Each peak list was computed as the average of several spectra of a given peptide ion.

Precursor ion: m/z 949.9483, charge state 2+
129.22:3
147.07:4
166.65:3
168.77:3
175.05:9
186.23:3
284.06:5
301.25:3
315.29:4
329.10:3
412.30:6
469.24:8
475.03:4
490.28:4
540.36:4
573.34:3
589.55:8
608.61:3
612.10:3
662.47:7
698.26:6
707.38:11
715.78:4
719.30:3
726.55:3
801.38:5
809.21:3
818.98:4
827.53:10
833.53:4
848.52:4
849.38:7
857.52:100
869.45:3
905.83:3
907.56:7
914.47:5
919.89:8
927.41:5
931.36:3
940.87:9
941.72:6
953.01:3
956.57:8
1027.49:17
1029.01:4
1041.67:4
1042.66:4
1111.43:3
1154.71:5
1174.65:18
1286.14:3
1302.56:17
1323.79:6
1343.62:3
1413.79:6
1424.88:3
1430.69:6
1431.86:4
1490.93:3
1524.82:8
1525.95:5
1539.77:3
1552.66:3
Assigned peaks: 175.05 y1+ +R, 589.55 y5+, 726.55 y6+ +H, 827.53 y7+ +T, 956.57 y8+ +E, 1027.49 y9+ +A, 1174.65 y10+ +F, 1302.56 y11+ +Q, 1430.69 y12+ +Q, 857.52 y14++ +PW, 914.47 y15++ +N, 186.23 b2+ +AN, 469.24 b4+ +PW, 1552.66 b13+, 329.10 y3-H2O+, 1413.79 y12-NH3+, 707.38 b6-H2O+, 1524.82 a13+, 940.87 prec-H2O++, 1431.86 y12+ iso1
Sequence: ANPWQQFAETHNKGDR (high, 99%)
Formula: C82H119N27O26 | Monoisotopic mass: 1897.8820 Da | Source protein: Small ribosomal subunit protein bS1 (rpsA, P0AG67) | Protein positions: 351-366 | Order taken from the database: P3-W4, N12-K13, G14-D15

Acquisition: Sample source (organism): Escherichia coli. Spectra were acquired by HCD fragmentation. MS2 resolution: low (0.5 m/z tolerance).